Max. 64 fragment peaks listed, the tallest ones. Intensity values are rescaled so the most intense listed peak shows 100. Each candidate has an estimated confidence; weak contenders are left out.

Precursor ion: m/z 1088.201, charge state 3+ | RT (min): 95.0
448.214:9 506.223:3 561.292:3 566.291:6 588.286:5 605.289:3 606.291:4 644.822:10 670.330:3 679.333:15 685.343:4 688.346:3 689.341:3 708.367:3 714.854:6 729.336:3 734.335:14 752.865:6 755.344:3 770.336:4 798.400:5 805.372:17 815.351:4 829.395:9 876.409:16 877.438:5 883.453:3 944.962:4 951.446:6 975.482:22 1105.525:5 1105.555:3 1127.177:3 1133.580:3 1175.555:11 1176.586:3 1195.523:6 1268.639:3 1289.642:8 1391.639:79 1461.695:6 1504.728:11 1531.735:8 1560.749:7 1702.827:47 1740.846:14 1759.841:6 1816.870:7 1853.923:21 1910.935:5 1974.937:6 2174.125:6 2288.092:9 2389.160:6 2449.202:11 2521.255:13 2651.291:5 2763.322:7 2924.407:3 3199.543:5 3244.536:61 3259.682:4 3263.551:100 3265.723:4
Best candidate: FTEQVEAAVEALSANPTLPVDENEFIDASR, 0.99
Molecular formula: C142H220N36O52 | Explained intensity: 46% | Bond coverage: 17 of 29 | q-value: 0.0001 | Precursor neutral mass: 3261.581 Da | Order taken from the database: F1-Q4, E10-A11, S13-A14, P16-T17, P19-V20, D21-E22, N23-E24, D27-R30
Explained peaks: y(4) (448.21) | b(4) (506.22) | y(5) (561.29) | b(5) (605.29) | y(6) (708.37) | b(6) (734.34) | y(13)++ (752.87) | b(7) (805.37) | b(8) (876.41) | y(8) (951.45) | b(9) (975.48) | b(11) (1175.56) | y(10) (1195.52) | y(12) (1391.64) | y(13) (1504.73) | b(15) (1560.75) | y(15) (1702.83) | b(17)-H2O (1740.85) | y(16) (1816.87) | b(18)-H2O (1853.92) | y(18) (1974.94) | y(21) (2288.09)

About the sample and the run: Protease used: trypsin. Which instrument? timsTOF Pro.